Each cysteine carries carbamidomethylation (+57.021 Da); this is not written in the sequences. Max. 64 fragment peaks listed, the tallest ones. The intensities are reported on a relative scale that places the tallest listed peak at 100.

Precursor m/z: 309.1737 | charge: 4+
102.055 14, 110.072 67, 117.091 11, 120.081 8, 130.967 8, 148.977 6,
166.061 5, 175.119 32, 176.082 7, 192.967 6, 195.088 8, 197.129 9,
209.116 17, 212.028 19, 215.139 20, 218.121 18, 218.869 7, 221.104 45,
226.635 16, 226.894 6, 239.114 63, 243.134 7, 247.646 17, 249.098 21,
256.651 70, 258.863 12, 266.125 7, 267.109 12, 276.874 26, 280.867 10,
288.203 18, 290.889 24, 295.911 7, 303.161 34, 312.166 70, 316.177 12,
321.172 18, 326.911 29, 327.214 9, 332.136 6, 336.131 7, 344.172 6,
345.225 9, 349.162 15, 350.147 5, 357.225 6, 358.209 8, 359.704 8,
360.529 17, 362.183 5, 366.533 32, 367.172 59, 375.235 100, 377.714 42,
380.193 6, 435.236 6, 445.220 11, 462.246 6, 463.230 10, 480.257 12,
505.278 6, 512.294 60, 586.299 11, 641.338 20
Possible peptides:
* THQLLEHSLR	0.99
PTMs: none; Formula: C53H88N18O16; Calculated monoisotopic mass: 1232.6626 Da; Precursor mass error: +2.5 ppm; Intensity explained: 66%; Protein: Sterol regulatory element-binding protein 2 (SREBF2, Q12772); Taxon: Homo sapiens; Observed mass: 1232.666 Da
Fragment ions: [(175.119, "y1 +R"), (288.203, "y2 +L"), (375.235, "y3 +S"), (512.294, "y4 +H"), (256.651, "y4++"), (641.338, "y5 +E"), (321.172, "y5++"), (377.714, "y6++ +L"), (239.114, "b2 +TH"), (367.172, "b3 +Q"), (480.257, "b4 +L"), (357.225, "y3-H2O"), (358.209, "y3-NH3"), (247.646, "y4-H2O++"), (312.166, "y5-H2O++"), (221.104, "b2-H2O"), (349.162, "b3-H2O"), (350.147, "b3-NH3"), (462.246, "b4-H2O"), (463.230, "b4-NH3"), (215.139, "int. LE-CO"), (243.134, "int. LE"), (249.098, "int. EH-H2O"), (266.125, "int. HQ"), (267.109, "int. EH"), (362.183, "int. LEH-H2O"), (380.193, "int. LEH"), (102.055, "imm(E)"), (110.072, "imm(H)")]

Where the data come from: The sample was taken from Homo sapiens. The sample: strain: U2OS; material: cells; method: Q Exactive HF; fraction: F4. Digestion was done with trypsin. Method used for fragmentation: HCD.